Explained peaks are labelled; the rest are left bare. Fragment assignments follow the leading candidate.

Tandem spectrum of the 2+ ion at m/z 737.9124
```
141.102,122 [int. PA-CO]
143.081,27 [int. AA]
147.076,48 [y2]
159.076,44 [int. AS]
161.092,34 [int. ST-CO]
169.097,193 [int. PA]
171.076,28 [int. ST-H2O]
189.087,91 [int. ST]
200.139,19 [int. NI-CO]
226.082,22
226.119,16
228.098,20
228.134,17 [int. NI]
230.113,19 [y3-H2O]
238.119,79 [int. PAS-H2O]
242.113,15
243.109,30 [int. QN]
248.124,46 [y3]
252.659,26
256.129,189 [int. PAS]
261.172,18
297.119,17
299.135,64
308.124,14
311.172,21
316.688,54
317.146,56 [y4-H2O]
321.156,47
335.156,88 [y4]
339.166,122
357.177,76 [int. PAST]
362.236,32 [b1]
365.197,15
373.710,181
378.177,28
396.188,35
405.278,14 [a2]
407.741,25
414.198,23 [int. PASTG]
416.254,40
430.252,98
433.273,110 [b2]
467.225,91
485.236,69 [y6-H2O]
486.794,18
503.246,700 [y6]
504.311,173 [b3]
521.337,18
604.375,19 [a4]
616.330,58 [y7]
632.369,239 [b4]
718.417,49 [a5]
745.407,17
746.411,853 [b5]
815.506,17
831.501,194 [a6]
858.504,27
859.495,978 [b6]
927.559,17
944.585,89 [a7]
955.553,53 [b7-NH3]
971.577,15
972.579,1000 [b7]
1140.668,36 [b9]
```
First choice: [TMTpro]-GAAQNIIPASTGA
Assignment confidence: almost certain, 99%
Mods: a TMTpro tag on the N-terminus
Calculated monoisotopic mass: 1473.8112 Da
Precursor error: -0.6 ppm
Bonds covered: 10 of 12
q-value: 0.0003
Measured neutral mass: 1473.810 Da
Residues whose order the peaks leave open: P8-A9, G12-A13

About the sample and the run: Organism of origin: Mus musculus. The proteins underwent trypsin digestion. Peptides were fragmented with HCD.